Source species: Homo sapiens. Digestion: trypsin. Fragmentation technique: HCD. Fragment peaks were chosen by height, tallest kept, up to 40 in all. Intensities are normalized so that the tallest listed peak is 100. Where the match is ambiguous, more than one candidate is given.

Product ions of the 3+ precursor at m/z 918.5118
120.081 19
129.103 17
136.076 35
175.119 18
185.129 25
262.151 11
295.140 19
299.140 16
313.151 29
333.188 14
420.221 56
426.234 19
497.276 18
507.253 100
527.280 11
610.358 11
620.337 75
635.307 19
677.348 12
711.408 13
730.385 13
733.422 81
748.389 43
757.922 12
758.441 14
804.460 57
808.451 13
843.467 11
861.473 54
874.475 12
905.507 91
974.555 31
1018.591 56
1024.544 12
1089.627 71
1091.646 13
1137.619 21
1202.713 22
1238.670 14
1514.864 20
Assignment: IALTDAYLLYTPSQIALTAILSSASR selected as M+1 (90%)
Cleavages seen: 18 of 25 | Protein match: Cyclin-H (CCNH, P51946) | Location: 198-223 | Species: Homo sapiens | Precursor neutral mass: 2752.514 Da (M+1 peak)
Annotation:
120.081 19 n/a
129.103 17 n/a
136.076 35 Y immonium
175.119 18 y1
185.129 25 b2
262.151 11 y2
295.140 19 internal PSQ-H2O
299.140 16 n/a
313.151 29 internal PSQ
333.188 14 y3
420.221 56 y4
426.234 19 internal PSQI
497.276 18 internal PSQIA
507.253 100 y5
527.280 11 n/a
610.358 11 internal PSQIAL
620.337 75 y6
635.307 19 n/a
677.348 12 n/a
711.408 13 n/a
730.385 13 b7-H2O
733.422 81 y7
748.389 43 b7
757.922 12 n/a
758.441 14 n/a
804.460 57 y8
808.451 13 y16++
843.467 11 b8-H2O
861.473 54 b8
874.475 12 n/a
905.507 91 y9
974.555 31 b9
1018.591 56 y10
1024.544 12 n/a
1089.627 71 y11
1091.646 13 n/a
1137.619 21 b10
1202.713 22 y12
1238.670 14 b11
1514.864 20 y15